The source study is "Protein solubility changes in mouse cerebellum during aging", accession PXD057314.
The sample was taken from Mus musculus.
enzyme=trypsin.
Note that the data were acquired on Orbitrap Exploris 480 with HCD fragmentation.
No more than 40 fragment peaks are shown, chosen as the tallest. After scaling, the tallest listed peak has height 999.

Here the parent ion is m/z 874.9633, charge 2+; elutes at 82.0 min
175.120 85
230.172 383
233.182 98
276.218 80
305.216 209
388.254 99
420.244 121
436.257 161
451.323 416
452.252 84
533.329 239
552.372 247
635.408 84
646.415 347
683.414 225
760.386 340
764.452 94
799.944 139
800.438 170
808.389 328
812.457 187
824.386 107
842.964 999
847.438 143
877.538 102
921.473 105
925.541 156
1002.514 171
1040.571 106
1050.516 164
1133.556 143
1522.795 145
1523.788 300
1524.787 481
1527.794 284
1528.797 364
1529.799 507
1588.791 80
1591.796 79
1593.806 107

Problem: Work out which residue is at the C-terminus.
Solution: Lysine, symbol K.

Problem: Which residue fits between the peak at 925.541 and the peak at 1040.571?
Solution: For a gap of 115.030, the match is aspartate (D), with residue mass 115.027.

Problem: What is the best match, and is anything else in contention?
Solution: [TMTpro]-M[Oxidation]QEDIEMTK[TMTpro], probability 0.99

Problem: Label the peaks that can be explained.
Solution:
* 305.216 = whole tag
* 451.323 = y1
* 452.252 = b1
* 552.372 = y2
* 683.414 = y3
* 760.386 = b4-CH4SO
* 812.457 = y4
* 824.386 = b4
* 842.964 = precursor-CH4SO++
* 925.541 = y5
* 1002.514 = b6-CH4SO
* 1040.571 = y6
* 1133.556 = b7-CH4SO

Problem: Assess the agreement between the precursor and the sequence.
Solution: The mass error is +7.9 ppm, as the calculated m/z is 874.9564.

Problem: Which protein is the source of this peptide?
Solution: Excitatory amino acid transporter 2 (Slc1a2, P43006), residues 509 to 517; the same sequence is also encoded elsewhere (other genes: 2).

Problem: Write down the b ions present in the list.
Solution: b1 and b4.

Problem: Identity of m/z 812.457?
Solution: The peak at m/z 812.457 is the ion y4, which here means the last 4 residues (EMTK), charge 1+.